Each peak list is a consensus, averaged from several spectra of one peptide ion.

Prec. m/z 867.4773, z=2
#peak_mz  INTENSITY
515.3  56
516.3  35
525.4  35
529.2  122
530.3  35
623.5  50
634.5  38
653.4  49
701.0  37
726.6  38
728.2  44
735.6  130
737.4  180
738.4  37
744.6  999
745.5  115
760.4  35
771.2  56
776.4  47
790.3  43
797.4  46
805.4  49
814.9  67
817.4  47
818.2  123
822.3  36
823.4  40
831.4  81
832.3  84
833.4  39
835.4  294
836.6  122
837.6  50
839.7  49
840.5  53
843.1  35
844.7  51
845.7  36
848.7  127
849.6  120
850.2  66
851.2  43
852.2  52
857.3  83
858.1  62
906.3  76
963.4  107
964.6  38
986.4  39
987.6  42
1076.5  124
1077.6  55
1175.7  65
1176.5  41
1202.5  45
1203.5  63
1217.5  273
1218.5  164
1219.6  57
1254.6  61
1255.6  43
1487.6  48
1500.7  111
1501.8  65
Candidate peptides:
#1 VFPSQVLKPFLEDSK | 99%
Mods: none; Theoretical neutral mass: 1732.9400 Da; From protein: Large ribosomal subunit protein uL10m (Mrpl10, P0C2C4); Residues: 126-140; Organism: Rattus norvegicus; Order taken from the database: V1-F2, P3-Q5, P9-D13, S14-K15
Interpreted peaks:
835.4  y7
963.4  y8
1076.5  y9
1175.7  y10
744.6  y13^2+
1500.7  b13
817.4  y7-18
818.2  y14^2+ or y7-17
836.6  y7 isotope
964.6  y8 isotope
1077.6  y9 isotope
1176.5  y10 isotope
1501.8  b13 isotope

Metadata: Source organism: Rattus norvegicus. The method of fragmentation was CID. The fragment scans are low resolution (about ±0.5 m/z).